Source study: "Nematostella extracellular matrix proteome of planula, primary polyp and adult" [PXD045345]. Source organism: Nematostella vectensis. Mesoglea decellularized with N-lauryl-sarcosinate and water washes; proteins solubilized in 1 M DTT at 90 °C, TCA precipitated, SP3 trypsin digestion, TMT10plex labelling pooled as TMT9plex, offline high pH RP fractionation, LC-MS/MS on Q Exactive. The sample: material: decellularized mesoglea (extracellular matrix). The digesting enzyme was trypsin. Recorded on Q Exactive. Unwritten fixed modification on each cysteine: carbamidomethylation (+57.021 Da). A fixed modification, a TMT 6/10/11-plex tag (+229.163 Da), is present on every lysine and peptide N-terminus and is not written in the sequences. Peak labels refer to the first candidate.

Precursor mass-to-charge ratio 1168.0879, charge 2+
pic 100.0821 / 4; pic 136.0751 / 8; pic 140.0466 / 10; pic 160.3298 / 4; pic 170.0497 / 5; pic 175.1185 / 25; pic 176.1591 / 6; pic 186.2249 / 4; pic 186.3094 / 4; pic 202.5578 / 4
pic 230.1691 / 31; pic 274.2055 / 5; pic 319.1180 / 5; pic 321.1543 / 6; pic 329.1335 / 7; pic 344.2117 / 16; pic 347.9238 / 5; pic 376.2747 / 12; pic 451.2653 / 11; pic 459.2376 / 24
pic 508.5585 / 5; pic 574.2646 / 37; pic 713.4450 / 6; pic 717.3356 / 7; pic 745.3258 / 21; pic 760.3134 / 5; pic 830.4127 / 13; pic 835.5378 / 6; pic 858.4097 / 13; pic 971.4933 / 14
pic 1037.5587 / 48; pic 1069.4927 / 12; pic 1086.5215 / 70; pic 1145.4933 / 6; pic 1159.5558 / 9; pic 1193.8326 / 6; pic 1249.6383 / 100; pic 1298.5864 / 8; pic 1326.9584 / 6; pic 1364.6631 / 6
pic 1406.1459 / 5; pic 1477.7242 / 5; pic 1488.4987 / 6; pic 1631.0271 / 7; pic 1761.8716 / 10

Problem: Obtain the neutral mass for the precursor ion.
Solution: First m/z − 1.00728, then × 2: 2334.161 Da.

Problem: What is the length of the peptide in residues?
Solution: 19 residues long.

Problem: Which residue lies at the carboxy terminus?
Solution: Arginine, written R.

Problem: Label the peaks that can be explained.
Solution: 136.0751: Imm-Y | 175.1185: y1 | 230.1691: tag ion | 321.1543: y2-17 | 344.2117: b1 | 451.2653: y3 | 459.2376: b2 | 574.2646: b3 | 717.3356: a5 | 745.3258: b5 | 830.4127: a6 | 858.4097: b6 | 971.4933: b7 | 1037.5587: y9 | 1069.4927: b8-17 | 1086.5215: b8 | 1159.5558: precursor-17^2 | 1249.6383: y11 | 1298.5864: b10 | 1364.6631: y12

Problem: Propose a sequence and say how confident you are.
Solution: NDDGNILDPDSTGVIELYR - very strong, 99%

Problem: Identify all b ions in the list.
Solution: b1, b2, b3, b5, b6, b7, b8 and b10.

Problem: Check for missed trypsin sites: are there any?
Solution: Missed sites: 0.

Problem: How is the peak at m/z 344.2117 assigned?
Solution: Peak at m/z 344.2117, assigned b1: the first residue (N), charge 1+.

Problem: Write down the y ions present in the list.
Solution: y1, y3, y9, y11 and y12.